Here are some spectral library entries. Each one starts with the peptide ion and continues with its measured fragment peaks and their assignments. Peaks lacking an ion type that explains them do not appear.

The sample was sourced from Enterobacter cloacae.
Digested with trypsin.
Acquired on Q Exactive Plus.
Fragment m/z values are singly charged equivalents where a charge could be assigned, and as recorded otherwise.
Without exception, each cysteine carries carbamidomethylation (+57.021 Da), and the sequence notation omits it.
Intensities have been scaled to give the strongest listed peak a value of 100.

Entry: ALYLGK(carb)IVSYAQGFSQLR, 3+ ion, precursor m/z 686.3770
[707.38, 100] y_6|[835.44, 58] y_7|[906.48, 38] y_8|[1156.58, 33] y_10|[503.29, 24] y_4|[650.36, 22] y_5|[348.19, 19] b_3|[157.13, 18] a_2
[1255.64, 18] y_11|[817.43, 17] y_7-18|[818.42, 15] y_7-17|[1069.55, 15] y_9|[672.37, 14] b_6-17|[785.46, 12] b_7-17|[342.21, 12] int(LGK(carb))|[185.13, 11] b_2
[175.12, 9] y_1|[223.11, 8] int(SY-28)|[1368.73, 7] y_12|[970.57, 6] b_9-18|[416.26, 6] y_3|[288.20, 6] y_2|[889.45, 6] y_8-17|[461.28, 6] b_4
[802.49, 6] b_7|[689.39, 6] b_6|[229.13, 6] int(GK(carb))|[251.10, 5] int(SY)|[1139.56, 5] y_10-17|[505.28, 5] int(YLGK(carb))|[249.16, 5] int(LY-28)|[200.10, 4] int(AQ)
[277.15, 4] int(LY)|[901.55, 3] b_8|[322.14, 3] int(SYA)|[207.11, 3] int(YA-28)|[1052.52, 3] y_9-17|[185.16, 2] int(IV-28)|[486.27, 2] y_4-17|[518.30, 2] b_5
[235.11, 2] int(YA)|[1237.63, 2] y_11-18|[177.10, 2] int(GF-28)|[988.58, 2] b_9|[884.53, 2] b_8-17|[216.10, 2] int(SQ)|[205.10, 2] int(GF)|[213.16, 2] int(IV)
[455.30, 2] int(LGK(carb)I)|[433.28, 2] a_4|[363.17, 2] int(YAQ)|[271.18, 1] y_2-17|[1138.57, 1] y_10-18|[421.21, 1] int(VSYA)|[158.09, 1] y_1-17|[441.28, 1] int(GK(carb)IV)
[399.24, 1] y_3-17|[186.09, 1] int(QG)
Match probability: 90%